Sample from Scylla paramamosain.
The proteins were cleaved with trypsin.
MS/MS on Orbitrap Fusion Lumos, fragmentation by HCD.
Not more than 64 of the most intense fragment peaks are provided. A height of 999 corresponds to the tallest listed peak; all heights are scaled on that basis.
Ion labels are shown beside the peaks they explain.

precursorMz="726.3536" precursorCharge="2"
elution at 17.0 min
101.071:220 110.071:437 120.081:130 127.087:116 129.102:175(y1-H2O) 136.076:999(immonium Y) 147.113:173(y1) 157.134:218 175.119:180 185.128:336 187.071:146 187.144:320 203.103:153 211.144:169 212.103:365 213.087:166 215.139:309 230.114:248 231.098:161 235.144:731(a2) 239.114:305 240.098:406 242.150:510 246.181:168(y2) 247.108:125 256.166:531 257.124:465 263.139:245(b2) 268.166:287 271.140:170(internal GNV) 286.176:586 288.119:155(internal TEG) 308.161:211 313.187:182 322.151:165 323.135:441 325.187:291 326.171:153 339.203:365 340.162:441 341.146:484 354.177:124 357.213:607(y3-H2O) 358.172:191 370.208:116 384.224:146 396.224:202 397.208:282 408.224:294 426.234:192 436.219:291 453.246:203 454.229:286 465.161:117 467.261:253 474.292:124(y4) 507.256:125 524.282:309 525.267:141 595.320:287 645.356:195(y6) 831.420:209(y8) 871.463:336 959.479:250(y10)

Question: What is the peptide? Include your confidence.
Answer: VYTEGAGEGNVEVK, probability 0.99

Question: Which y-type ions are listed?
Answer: y1, y2, y4, y6, y8 and y10.

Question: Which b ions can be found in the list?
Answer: b2.

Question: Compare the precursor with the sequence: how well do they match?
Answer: With a calculated m/z of 726.3543, the error comes to -0.9 ppm.